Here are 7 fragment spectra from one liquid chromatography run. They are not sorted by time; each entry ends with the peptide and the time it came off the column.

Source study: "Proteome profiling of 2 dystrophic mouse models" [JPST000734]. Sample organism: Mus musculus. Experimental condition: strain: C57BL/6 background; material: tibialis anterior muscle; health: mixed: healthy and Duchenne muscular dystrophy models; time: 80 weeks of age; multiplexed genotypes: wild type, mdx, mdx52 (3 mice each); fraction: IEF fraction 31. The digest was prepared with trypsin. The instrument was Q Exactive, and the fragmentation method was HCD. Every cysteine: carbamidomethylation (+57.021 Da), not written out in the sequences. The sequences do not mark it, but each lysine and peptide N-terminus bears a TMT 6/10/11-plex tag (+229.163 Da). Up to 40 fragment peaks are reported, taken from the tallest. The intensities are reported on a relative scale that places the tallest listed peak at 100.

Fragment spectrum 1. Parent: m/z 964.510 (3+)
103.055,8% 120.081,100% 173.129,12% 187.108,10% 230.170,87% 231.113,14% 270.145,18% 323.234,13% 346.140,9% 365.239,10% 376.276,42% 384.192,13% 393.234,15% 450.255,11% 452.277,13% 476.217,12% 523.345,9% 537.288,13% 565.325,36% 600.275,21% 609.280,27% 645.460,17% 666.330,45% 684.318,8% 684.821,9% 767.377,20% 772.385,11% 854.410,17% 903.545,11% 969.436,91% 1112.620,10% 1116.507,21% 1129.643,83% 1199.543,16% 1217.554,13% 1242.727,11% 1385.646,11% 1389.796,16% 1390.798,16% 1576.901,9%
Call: YGSETSDFTVSVFIPEEELRK, almost certain, 99%
Annotation: {"y1": 376.276, "y3": 645.460, "y3++": 323.234, "y5": 903.545, "y5++": 452.277, "y7": 1129.643, "y7++": 565.325, "y8": 1242.727, "y9": 1389.796, "b1": 393.234, "b2": 450.255, "b3": 537.288, "b4": 666.330, "b5": 767.377, "b6": 854.410, "b7": 969.436, "b8": 1116.507, "b9": 1217.554, "y7-NH3": 1112.620, "b9-H2O": 1199.543, "b11-H2O": 1385.646, "a1": 365.239, "int. VS": 187.108, "imm F": 120.081, "tag ion": 230.170, "y9 iso1": 1390.798}
RT: 54.2 min

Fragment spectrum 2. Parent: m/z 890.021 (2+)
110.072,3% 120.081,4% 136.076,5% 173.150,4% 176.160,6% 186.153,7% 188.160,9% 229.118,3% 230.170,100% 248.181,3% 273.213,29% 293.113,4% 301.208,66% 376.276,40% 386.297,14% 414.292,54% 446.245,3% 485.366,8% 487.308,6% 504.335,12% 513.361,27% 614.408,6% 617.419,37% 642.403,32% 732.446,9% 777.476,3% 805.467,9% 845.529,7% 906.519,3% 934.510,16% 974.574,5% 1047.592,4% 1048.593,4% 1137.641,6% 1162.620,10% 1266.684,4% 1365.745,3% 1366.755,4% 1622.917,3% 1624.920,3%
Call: ALVEYEIDLQK, almost certain, 99%
Annotation: {"y1": 376.276, "y2": 504.335, "y3": 617.419, "y4": 732.446, "y5": 845.529, "y6": 974.574, "y7": 1137.641, "y8": 1266.684, "y9": 1365.745, "b1": 301.208, "b2": 414.292, "b3": 513.361, "b4": 642.403, "b5": 805.467, "b6": 934.510, "b7": 1047.592, "b8": 1162.620, "y2-NH3": 487.308, "a1": 273.213, "a2": 386.297, "a3": 485.366, "a4": 614.408, "a5": 777.476, "a6": 906.519, "int. VE": 229.118, "int. EY": 293.113, "imm Y": 136.076, "tag ion": 230.170, "b7 iso1": 1048.593, "y9 iso1": 1366.755}
RT: 52.3 min

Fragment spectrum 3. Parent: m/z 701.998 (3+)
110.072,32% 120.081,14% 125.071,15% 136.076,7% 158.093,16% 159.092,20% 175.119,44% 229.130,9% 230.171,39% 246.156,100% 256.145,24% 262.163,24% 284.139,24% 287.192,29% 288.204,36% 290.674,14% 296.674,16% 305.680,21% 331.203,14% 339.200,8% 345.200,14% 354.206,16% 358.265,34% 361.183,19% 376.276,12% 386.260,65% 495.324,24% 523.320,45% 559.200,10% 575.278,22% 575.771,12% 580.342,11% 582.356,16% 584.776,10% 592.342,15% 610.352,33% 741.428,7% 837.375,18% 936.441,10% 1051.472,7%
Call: GVHSPWCDVFDVDDAR, almost certain, 99%
Annotation: {"y1": 175.119, "y2": 246.156, "y3": 361.183, "y5": 575.278, "y7": 837.375, "y8": 936.441, "y9": 1051.472, "b1": 287.192, "b2": 386.260, "b3": 523.320, "b3++": 262.163, "b4": 610.352, "b4++": 305.680, "b5++": 354.206, "b8++": 584.776, "y1-NH3": 158.093, "y2-NH3": 229.130, "b4-H2O": 592.342, "b4-H2O++": 296.674, "b5-H2O++": 345.200, "b8-H2O++": 575.771, "a2": 358.265, "a3": 495.324, "a4": 582.356, "int. PW-CO": 256.145, "int. PW": 284.139, "int. PWCD": 559.200, "imm H": 110.072, "imm F": 120.081, "imm W": 159.092, "tag ion": 230.171}
RT: 48.5 min

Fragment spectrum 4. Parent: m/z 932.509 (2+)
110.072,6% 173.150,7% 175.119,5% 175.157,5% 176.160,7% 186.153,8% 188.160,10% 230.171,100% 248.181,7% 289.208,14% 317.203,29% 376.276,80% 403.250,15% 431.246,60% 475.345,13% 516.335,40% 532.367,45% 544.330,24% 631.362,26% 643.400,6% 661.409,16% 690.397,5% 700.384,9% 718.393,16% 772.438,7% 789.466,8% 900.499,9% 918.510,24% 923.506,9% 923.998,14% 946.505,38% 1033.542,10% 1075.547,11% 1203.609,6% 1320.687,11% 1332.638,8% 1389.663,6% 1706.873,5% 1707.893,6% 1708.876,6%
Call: SNISSLDEQEGVK, almost certain, 99%
Annotation: {"y1": 376.276, "y2": 475.345, "y3": 532.367, "y4": 661.409, "y5": 789.466, "y6": 918.510, "y7": 1033.542, "y10": 1320.687, "b1": 317.203, "b2": 431.246, "b3": 544.330, "b4": 631.362, "b5": 718.393, "b7": 946.505, "b8": 1075.547, "b9": 1203.609, "b10": 1332.638, "b11": 1389.663, "y4-H2O": 643.400, "y5-NH3": 772.438, "y6-H2O": 900.499, "b5-H2O": 700.384, "a1": 289.208, "a2": 403.250, "a3": 516.335, "a5": 690.397, "precursor-H2O++": 923.506, "precursor-NH3++": 923.998, "tag ion": 230.171}
RT: 34.7 min

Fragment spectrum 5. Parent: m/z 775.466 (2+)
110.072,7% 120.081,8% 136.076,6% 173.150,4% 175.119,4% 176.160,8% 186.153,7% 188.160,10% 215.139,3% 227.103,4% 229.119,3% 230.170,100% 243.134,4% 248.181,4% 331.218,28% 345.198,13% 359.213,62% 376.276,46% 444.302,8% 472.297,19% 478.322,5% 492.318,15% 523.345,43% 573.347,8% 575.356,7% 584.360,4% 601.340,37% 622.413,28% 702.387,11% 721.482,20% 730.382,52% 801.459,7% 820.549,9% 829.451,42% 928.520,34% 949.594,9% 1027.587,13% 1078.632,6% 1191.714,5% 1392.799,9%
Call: ELEEVVVFK, almost certain, 99%
Annotation: {"y1": 376.276, "y2": 523.345, "y3": 622.413, "y4": 721.482, "y5": 820.549, "y6": 949.594, "y7": 1078.632, "y8": 1191.714, "b1": 359.213, "b2": 472.297, "b3": 601.340, "b4": 730.382, "b5": 829.451, "b6": 928.520, "b7": 1027.587, "a1": 331.218, "a2": 444.302, "a3": 573.347, "a4": 702.387, "a5": 801.459, "int. LE-CO": 215.139, "int. EV": 229.119, "int. LE": 243.134, "imm F": 120.081, "tag ion": 230.170}
RT: 52.6 min

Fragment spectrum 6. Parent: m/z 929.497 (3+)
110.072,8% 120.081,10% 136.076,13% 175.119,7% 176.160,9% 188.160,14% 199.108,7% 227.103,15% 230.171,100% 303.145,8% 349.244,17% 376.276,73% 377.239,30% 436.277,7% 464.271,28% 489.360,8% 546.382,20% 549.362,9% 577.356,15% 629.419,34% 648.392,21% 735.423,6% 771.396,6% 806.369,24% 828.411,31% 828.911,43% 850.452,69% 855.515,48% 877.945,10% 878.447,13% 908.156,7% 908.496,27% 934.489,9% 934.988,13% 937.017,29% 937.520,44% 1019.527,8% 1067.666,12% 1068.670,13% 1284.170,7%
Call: FSIASDYRLEEDVLPEM(ox)GIK, almost certain, 99%
Annotation: {"y1": 376.276, "y2": 489.360, "y3": 546.382, "b1": 377.239, "b2": 464.271, "b3": 577.356, "b4": 648.392, "b5": 735.423, "b6": 850.452, "b12++": 828.411, "b13++": 877.945, "b14++": 934.489, "y4-CH4SO": 629.419, "y6-CH4SO": 855.515, "y8-CH4SO": 1067.666, "a1": 349.244, "a2": 436.277, "a3": 549.362, "int. PE-CO": 199.108, "int. PE": 227.103, "imm F": 120.081, "imm Y": 136.076, "tag ion": 230.171, "b12++ iso1": 828.911, "b13++ iso1": 878.447, "b14++ iso1": 934.988, "y8-CH4SO iso1": 1068.670}
RT: 53.4 min

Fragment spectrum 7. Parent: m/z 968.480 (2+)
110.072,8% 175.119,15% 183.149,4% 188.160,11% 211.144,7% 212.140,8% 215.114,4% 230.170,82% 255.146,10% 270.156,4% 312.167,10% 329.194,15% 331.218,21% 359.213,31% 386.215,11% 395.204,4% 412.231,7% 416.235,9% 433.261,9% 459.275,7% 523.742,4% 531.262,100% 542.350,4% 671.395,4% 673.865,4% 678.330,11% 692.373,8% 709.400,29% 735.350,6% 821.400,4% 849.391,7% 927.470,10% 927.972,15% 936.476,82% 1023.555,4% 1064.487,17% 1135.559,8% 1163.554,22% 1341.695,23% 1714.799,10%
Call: EGDFGNGTGVPLSM(ox)GPR, almost certain, 99%
Annotation: {"y1": 175.119, "y3": 329.194, "b1": 359.213, "b2": 416.235, "b3": 531.262, "b4": 678.330, "b5": 735.350, "b6": 849.391, "b9": 1064.487, "b10": 1163.554, "y2-NH3": 255.146, "y3-NH3": 312.167, "y4-CH4SO": 412.231, "y7-CH4SO": 709.400, "y11-CH4SO": 1023.555, "y14-CH4SO": 1341.695, "a1": 331.218, "a6": 821.400, "a10": 1135.559, "precursor-CH4SO++": 936.476, "int. PL-CO": 183.149, "int. PL": 211.144, "tag ion": 230.170}
RT: 39.5 min